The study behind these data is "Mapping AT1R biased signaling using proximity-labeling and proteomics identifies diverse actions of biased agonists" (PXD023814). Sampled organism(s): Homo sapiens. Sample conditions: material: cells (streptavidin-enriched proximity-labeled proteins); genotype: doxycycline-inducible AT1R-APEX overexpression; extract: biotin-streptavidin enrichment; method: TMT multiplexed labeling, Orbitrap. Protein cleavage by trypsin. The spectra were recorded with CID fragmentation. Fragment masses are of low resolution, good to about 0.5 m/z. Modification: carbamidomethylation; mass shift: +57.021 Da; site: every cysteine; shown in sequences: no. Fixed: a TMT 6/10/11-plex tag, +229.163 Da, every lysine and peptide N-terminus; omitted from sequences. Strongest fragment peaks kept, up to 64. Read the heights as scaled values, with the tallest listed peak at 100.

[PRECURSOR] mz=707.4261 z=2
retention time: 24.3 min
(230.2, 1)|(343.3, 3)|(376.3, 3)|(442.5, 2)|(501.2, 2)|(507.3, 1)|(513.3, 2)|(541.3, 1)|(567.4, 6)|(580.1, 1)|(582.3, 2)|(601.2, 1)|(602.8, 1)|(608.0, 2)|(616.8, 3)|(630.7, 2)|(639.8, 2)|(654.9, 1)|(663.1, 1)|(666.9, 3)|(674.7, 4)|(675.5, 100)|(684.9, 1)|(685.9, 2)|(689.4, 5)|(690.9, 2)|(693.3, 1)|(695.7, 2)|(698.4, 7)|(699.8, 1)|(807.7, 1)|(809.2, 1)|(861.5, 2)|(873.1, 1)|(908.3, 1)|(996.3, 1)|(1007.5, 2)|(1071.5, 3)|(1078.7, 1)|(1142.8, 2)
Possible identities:
1) IVVM(+15.99)NNLLPR [90%]
Mods: oxidation on M4 | Mass error: +0.0 ppm | Matched intensity: 8% | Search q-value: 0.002 | Residues the ladder does not order: V3-R10
Labelled peaks:
  343.3 b1
  442.5 b2
  698.4 precursor-H2O++
  1071.5 y9